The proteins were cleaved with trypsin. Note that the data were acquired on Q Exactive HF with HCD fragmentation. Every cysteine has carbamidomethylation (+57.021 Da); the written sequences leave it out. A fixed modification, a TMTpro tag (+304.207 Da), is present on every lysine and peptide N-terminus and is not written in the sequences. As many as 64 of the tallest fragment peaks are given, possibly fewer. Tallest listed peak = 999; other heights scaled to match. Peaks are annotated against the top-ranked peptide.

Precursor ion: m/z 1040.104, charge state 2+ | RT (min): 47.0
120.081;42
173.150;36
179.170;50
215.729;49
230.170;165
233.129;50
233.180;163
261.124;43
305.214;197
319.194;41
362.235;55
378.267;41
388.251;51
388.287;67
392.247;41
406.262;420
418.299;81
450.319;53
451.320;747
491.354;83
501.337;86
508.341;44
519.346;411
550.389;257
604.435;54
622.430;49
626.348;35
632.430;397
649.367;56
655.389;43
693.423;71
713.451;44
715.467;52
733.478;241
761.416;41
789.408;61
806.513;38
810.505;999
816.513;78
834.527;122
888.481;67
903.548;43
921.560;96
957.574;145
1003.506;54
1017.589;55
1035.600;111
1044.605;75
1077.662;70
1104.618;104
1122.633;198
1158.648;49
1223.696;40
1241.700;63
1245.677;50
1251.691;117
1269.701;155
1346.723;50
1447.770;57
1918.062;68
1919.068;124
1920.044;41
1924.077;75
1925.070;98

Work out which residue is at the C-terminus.
K, lysine.

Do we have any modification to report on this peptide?
No, there is none to report.

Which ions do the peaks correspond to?
ion	m/z
y1 +K	451.320
y2 +V	550.389
y3 +Y	713.451
y4 +P	810.505
y5 +F	957.574
y6 +S	1044.605
y7 +N	1158.648
y8 +S	1245.677
y9 +T	1346.723
y10 +T	1447.770
b1 +T	406.262
b2 +I	519.346
b3 +L	632.430
b4 +T	733.478
b5 +T	834.527
b6 +S	921.560
b7 +N	1035.600
b8 +S	1122.633
b9 +F	1269.701
b2-H2O	501.337
b4-H2O	715.467
b5-H2O	816.513
b6-H2O	903.548
b7-H2O	1017.589
b8-H2O	1104.618
b9-H2O	1251.691
a1	378.267
a2	491.354
a3	604.435
a9	1241.700
int PY-CO	233.129
int PY	261.124
F immonium	120.081
tag ion	305.214

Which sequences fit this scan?
TILTTSNSFPYVK (confidence 99%)

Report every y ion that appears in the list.
y1, y2, y3, y4, y5, y6, y7, y8, y9 and y10.

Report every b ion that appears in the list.
b1, b2, b3, b4, b5, b6, b7, b8 and b9.